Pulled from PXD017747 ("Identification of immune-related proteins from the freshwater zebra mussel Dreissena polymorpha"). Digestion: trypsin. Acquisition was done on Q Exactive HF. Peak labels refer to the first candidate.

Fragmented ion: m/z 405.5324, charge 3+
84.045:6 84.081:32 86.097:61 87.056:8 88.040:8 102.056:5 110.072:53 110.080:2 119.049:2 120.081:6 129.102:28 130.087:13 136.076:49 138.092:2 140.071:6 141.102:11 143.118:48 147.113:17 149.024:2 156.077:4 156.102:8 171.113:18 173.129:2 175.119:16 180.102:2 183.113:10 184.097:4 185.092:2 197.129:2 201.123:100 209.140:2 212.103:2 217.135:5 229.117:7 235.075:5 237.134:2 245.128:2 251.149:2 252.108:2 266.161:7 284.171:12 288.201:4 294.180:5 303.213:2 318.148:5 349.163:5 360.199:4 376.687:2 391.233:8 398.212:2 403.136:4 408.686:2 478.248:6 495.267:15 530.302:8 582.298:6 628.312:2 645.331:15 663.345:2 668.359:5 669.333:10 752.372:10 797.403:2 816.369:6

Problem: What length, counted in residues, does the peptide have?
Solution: Residues: 11.

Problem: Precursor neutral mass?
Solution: Mass (neutral) 1213.575 Da, computed as (m/z − 1.00728) × 3.

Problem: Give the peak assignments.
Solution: 147.11 is y1 | 284.17 is y2 | 398.21 is y3 | 495.27 is y4 | 582.30 is y5 | 669.33 is y6 | 816.37 is y7 | 408.69 is y7^2 | 229.12 is b2 | 129.10 is y1-18 | 130.09 is y1-17 | 266.16 is y2-18 | 478.25 is y4-17 | 752.37 is y7-64 | 376.69 is y7-64^2 | 88.04 is a1 | 201.12 is a2 | 143.12 is int. LG-28 | 171.11 is int. LG | 185.09 is int. SP | 212.10 is int. PN | 235.08 is int. M(+15.99)S | 252.11 is int. NH | 318.15 is int. GIM(+15.99) | 349.16 is int. PNH | 84.08 is imm(K-17) | 86.10 is imm(L/I) | 87.06 is imm(N) | 110.07 is imm(H)

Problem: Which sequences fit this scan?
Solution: DLGIM(+15.99)SSPNHK, probability 99%